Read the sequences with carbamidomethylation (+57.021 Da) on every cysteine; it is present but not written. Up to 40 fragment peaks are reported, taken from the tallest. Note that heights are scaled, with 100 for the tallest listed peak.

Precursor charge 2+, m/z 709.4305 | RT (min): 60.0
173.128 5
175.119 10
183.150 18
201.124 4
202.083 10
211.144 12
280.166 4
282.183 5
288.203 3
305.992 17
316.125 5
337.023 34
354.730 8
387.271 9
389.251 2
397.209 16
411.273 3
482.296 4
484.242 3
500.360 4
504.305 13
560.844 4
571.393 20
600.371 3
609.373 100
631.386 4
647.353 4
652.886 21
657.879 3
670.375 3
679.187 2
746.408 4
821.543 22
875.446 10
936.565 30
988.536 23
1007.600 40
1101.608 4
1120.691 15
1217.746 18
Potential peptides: {"LSPLADLHALVLR": 0.99}
Elemental formula: C65H112N18O17
Calculated monoisotopic mass: 1416.8453 Da
Intensity explained: 76%
Cleavages seen: 12 of 12
Protein match: Hemoglobin subunit mu (HBM, Q6B0K9)
Protein positions: 80-92
Species: Homo sapiens
Residues whose order the peaks leave open: none
Identified fragments:
173.128 → a2
175.119 → y1
183.150 → PL-CO internal
201.124 → b2
211.144 → PL internal
280.166 → b3-H2O
282.183 → PLA internal
288.203 → y2
354.730 → y6²⁺
387.271 → y3
397.209 → PLAD internal
411.273 → y7²⁺
482.296 → b5
500.360 → y4
504.305 → y9²⁺
560.844 → y10²⁺
571.393 → y5
600.371 → y11-H2O²⁺
609.373 → y11²⁺
647.353 → PLADLH internal
652.886 → y12²⁺
821.543 → y7
936.565 → y8
1007.600 → y9
1120.691 → y10
1217.746 → y11

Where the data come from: Organism of origin: Homo sapiens. Method used for fragmentation: HCD.